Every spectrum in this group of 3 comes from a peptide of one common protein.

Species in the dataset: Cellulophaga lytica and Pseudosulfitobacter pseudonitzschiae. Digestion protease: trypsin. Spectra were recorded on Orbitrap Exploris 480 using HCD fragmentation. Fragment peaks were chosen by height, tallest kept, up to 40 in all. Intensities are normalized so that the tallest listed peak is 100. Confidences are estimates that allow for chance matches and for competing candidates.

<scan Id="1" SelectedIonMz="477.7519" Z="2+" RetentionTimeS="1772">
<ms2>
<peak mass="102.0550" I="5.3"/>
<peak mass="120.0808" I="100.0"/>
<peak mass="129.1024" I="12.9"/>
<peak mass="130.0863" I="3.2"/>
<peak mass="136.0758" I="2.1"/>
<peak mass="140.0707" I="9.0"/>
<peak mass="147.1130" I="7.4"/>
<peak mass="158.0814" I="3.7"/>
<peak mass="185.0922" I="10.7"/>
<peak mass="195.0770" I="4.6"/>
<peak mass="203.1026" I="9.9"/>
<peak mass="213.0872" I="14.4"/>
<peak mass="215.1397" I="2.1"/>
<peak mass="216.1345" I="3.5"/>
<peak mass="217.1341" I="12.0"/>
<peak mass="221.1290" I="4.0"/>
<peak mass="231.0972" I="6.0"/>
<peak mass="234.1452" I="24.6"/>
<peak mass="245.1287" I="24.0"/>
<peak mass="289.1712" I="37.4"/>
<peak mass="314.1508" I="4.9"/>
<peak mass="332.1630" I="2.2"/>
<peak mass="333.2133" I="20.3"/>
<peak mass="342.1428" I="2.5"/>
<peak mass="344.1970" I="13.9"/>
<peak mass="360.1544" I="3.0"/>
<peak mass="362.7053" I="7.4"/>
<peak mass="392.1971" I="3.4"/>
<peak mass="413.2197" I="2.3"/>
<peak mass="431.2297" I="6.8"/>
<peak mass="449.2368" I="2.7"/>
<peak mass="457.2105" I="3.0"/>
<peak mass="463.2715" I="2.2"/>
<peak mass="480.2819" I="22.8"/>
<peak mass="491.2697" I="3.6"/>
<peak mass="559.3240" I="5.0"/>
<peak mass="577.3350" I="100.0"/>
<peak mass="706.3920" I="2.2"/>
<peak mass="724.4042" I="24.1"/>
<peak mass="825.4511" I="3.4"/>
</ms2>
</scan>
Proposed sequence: ETFPFVSK 99%
Matched peaks: 120.08 is immonium F, 577.34 is y5+, 289.17 is y5++, 234.15 is y2+, 724.40 is y6+, 245.13 is internal-FP, 480.28 is y4+, 333.21 is y3+, 213.09 is b2-H2O+, 344.20 is internal-PFV, 129.10 is y1-H2O+, 217.13 is internal-FP-CO, 203.10 is a2+, 147.11 is y1+, 362.71 is y6++, 431.23 is internal-PFVS, 231.10 is b2+, 102.06 is a1+, 559.32 is y5-H2O+, 491.27 is internal-FPFV, 216.13 is y2-H2O+, 392.20 is internal-FPF, 825.45 is y7+, 130.09 is y1-NH3+, 457.21 is b4-H2O+, 360.15 is b3-H2O+, 706.39 is y6-H2O+

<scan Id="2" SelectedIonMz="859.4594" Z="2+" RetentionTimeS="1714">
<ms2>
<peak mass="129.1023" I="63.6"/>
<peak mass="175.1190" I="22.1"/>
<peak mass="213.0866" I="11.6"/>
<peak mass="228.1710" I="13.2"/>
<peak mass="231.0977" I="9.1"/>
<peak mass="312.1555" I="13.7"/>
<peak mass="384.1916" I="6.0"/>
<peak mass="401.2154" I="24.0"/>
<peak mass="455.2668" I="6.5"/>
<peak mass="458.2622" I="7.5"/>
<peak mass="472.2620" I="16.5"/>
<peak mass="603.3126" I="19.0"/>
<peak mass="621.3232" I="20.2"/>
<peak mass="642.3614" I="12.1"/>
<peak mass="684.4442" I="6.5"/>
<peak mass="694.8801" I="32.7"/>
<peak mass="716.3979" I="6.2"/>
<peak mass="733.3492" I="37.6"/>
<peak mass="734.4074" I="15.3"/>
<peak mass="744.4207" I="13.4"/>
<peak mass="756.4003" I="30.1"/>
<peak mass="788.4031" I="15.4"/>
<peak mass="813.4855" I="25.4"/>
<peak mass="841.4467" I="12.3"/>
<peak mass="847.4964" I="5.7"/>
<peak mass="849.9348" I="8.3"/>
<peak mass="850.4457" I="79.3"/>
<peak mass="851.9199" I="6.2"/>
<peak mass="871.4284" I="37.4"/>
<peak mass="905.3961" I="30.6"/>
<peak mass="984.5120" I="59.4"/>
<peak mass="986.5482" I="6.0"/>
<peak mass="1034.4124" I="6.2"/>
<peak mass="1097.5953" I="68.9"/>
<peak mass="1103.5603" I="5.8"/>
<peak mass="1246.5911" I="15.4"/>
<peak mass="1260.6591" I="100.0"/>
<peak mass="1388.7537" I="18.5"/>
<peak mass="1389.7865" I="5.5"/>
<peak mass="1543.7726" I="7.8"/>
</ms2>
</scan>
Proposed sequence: ETVKYLLDNGIAPER 99%
Matched peaks: 1260.66 is y11+, 1097.60 is y10+, 984.51 is y9+, 871.43 is y8+, 694.88 is y12++, 756.40 is y7+, 401.22 is y3+, 175.12 is y1+, 621.32 is b5+, 603.31 is b5-H2O+, 1388.75 is y12+, 734.41 is b6+, 312.16 is b3-H2O+, 744.42 is y13++, 228.17 is internal-VK, 642.36 is y6+, 213.09 is b2-H2O+, 231.10 is b2+, 458.26 is b4+, 716.40 is b6-H2O+, 384.19 is y3-NH3+, 847.50 is b7+

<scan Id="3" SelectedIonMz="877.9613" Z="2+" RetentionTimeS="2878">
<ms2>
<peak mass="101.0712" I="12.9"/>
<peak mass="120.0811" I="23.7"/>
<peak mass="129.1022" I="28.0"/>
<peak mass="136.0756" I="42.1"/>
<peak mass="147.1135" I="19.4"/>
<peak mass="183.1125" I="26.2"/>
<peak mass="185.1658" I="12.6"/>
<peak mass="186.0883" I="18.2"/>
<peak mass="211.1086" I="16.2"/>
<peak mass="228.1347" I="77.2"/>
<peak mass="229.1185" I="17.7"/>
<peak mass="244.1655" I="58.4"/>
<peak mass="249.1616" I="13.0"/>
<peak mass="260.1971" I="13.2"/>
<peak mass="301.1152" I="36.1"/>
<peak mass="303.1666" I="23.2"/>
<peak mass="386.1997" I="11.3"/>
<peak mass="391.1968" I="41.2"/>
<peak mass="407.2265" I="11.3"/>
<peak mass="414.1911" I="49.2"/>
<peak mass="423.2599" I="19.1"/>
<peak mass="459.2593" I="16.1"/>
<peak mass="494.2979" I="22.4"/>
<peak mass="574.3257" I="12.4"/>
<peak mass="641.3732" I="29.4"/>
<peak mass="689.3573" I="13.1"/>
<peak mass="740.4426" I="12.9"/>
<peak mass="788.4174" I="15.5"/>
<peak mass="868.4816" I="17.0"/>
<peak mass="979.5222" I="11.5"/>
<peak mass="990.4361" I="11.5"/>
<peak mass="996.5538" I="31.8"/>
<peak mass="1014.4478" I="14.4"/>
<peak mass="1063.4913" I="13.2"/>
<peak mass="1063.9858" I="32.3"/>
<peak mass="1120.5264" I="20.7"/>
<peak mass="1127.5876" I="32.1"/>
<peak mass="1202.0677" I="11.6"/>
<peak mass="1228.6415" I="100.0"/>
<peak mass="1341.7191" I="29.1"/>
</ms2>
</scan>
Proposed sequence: IDGQITMQQVFAYLK 99%
Matched peaks: 1228.64 is y10+, 228.13 is internal-QV, 414.19 is b4+, 136.08 is immonium Y, 301.12 is internal-DGQ, 1127.59 is y9+, 996.55 is y8+, 641.37 is y5+, 1341.72 is y11+, 129.10 is y1-H2O+, 120.08 is immonium F, 494.30 is y4+, 147.11 is y1+, 423.26 is y3+, 186.09 is internal-GQ, 229.12 is b2+, 868.48 is y7+, 211.11 is b2-H2O+, 260.20 is y2+, 101.07 is immonium Q, 740.44 is y6+, 979.52 is y8-NH3+

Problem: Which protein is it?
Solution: OmpA/MotB domain protein (Celly_0087, F0RFW2, Cellulophaga lytica).

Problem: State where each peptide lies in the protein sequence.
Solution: ETFPFVSK (337-344), IDGQITMQQVFAYLK (548-562), ETVKYLLDNGIAPER (594-608).

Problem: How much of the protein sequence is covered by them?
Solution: The protein has 647 residues and they cover 38 of them (6%).